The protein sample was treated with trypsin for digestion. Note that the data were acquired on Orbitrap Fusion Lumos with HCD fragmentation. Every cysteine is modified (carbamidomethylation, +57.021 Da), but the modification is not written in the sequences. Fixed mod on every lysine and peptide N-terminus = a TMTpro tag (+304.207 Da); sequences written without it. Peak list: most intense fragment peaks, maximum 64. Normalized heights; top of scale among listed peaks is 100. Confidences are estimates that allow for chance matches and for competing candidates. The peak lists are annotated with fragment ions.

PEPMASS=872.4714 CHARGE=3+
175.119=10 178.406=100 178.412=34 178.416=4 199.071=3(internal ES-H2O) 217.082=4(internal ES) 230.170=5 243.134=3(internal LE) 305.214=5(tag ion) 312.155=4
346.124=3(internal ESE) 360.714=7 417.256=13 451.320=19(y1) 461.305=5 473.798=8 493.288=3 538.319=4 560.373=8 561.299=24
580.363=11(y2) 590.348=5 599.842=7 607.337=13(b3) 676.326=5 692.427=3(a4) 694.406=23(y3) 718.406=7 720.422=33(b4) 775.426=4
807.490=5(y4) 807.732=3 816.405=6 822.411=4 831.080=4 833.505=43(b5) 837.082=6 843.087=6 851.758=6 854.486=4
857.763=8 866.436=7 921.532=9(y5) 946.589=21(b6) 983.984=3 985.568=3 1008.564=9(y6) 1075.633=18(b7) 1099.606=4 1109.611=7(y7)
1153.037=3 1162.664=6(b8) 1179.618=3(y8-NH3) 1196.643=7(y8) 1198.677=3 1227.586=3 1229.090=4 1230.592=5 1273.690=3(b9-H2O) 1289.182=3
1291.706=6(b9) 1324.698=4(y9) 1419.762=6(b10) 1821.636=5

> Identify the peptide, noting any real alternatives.
TSNLLLESEQSTSNLNEK
Match confidence: 0.99

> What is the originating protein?
Double-strand-break repair protein rad21 homolog (RAD21, O60216), residues 188 to 205.

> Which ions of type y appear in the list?
y1, y2, y3, y4, y5, y6, y7, y8 and y9.